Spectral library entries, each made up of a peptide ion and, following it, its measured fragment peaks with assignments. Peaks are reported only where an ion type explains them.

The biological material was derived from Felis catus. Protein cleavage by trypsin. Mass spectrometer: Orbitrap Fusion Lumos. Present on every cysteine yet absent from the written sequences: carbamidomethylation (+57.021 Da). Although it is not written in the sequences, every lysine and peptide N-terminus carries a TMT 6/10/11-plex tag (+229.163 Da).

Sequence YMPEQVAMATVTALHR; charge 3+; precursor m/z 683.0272
* 101.070/10 [Q immonium]
* 104.052/6 [M immonium]
* 110.071/5 [H immonium]
* 158.092/2 [y1-NH3]
* 173.091/3 [AT internal]
* 173.128/4 [TV-CO internal]
* 175.089/6 [AM-CO internal]
* 175.118/18 [y1]
* 183.112/2 [TV-H2O internal]
* 199.107/3 [PE-CO internal]
* 201.122/3 [TV internal]
* 203.084/7 [AM internal]
* 227.101/9 [PE internal]
* 230.169/6 [cleaved tag]
* 251.149/3 [LH internal]
* 295.150/9 [y2-NH3]
* 312.176/7 [y2]
* 337.149/3 [PEQ-H2O internal]
* 355.160/13 [PEQ internal]
* 365.235/3 [a1]
* 393.232/19 [b1]
* 399.234/2 [y7^2]
* 408.233/3 [y3-NH3]
* 425.260/6 [y3]
* 496.296/10 [y4]
* 524.272/94 [b2]
* 580.318/4 [y5-NH3]
* 597.344/37 [y5]
* 696.413/22 [y6]
* 722.372/7 [a4]
* 750.367/56 [b4]
* 780.437/2 [y7-NH3]
* 797.460/44 [y7]
* 850.429/11 [a5]
* 860.415/4 [b5-H2O]
* 868.496/46 [y8]
* 878.424/100 [b5]
* 949.497/3 [a6]
* 977.492/16 [b6]
* 981.525/4 [y9-H2O]
* 999.536/41 [y9]
* 1048.529/21 [b7]
* 1052.561/4 [y10-H2O]
* 1053.553/5 [y10-NH3]
* 1070.573/35 [y10]
* 1169.642/7 [y11]
* 1179.569/3 [b8]
Assignment confidence: almost certain, 99%